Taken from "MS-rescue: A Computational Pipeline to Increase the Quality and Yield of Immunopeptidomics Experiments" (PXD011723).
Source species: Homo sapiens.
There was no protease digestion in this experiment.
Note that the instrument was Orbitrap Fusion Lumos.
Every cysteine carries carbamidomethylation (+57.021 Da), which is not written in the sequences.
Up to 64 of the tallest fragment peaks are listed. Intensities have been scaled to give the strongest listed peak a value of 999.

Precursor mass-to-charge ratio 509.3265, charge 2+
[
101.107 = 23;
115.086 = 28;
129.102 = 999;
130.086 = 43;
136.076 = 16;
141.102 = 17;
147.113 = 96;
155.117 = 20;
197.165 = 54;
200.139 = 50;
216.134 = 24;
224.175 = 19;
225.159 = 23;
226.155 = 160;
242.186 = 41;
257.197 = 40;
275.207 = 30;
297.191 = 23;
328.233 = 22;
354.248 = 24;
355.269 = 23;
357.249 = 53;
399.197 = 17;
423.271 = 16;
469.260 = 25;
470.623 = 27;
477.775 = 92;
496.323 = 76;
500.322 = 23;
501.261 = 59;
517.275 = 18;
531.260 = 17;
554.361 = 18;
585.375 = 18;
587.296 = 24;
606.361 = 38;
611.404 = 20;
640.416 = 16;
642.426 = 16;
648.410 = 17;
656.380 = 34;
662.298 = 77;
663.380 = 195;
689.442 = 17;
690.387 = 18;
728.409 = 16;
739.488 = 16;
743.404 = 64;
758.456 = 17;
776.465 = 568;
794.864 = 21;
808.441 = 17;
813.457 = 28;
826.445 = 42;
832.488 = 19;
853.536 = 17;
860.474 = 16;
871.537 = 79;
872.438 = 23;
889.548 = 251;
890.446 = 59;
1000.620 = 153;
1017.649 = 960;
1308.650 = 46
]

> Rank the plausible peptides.
KIIGPFSKK, 99%

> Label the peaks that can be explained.
- 147.113: y1
- 275.207: y2
- 606.361: y5
- 663.380: y6
- 776.465: y7
- 889.548: y8
- 242.186: b2
- 355.269: b3
- 871.537: b8
- 129.102: y1-H2O
- 130.086: y1-NH3
- 257.197: y2-H2O
- 758.456: y7-H2O
- 224.175: b2-H2O
- 225.159: b2-NH3
- 101.107: a1
- 500.322: p-H2O^2
- 1017.649: p

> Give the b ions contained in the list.
b2, b3 and b8.

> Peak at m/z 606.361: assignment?
m/z 606.361 corresponds to y5, i.e. the last 5 residues (PFSKK), charge 1+.

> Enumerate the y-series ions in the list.
y1, y2, y5, y6, y7 and y8.